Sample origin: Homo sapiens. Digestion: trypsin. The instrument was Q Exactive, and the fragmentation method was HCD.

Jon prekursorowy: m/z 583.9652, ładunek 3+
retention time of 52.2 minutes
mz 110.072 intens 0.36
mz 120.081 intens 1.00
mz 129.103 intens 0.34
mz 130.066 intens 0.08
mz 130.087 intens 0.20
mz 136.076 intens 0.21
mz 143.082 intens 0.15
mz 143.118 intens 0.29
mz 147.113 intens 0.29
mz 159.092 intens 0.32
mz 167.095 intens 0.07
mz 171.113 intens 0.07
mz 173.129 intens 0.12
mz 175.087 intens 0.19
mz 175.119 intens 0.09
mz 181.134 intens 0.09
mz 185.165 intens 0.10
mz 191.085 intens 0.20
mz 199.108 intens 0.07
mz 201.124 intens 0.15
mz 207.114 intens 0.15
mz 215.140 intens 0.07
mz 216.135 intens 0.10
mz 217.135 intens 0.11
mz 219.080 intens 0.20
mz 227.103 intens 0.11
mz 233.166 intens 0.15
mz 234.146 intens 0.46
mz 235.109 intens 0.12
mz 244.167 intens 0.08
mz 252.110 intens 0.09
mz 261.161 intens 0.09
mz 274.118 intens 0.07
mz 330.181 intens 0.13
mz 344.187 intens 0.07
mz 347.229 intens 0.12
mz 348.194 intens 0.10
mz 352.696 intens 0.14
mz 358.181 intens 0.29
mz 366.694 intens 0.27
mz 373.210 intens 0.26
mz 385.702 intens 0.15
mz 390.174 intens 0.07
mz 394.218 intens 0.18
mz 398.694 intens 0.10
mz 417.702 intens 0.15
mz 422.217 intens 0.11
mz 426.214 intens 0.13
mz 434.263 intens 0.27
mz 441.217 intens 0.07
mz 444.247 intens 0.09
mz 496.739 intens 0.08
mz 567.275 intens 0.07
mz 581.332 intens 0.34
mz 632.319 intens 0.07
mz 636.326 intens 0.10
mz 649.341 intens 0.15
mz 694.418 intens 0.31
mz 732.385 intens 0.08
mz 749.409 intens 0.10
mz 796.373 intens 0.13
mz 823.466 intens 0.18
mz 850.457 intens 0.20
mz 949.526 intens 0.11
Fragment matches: 110.072 [imm. H]; 120.081 [imm. F]; 129.103 [y1-H2O]; 130.087 [y1-NH3]; 143.118 [a2]; 147.113 [y1]; 171.113 [b2]; 173.129 [internal-SI-CO]; 201.124 [internal-SI]; 207.114 [internal-FS-CO]; 216.135 [y2-H2O]; 233.166 [internal-LF-CO]; 234.146 [y2]; 235.109 [internal-FS]; 252.110 [internal-GH(+57.02)]; 261.161 [internal-LF]; 330.181 [internal-LFS-H2O]; 347.229 [y3]; 348.194 [internal-LFS]; 398.694 [b7++]; 422.217 [b4]; 434.263 [y4]; 581.332 [y5]; 632.319 [b6-NH3]; 649.341 [b6]; 694.418 [y6]; 732.385 [b7-CH4SO]; 796.373 [b7]; 823.466 [y7]
Rank 1: GLGH(+57.02)INM(+15.99)MELFSISK
Certainty: 55%
Alternative assignments: (+57.02)-GLGHINM(+15.99)MELFSISK [15%]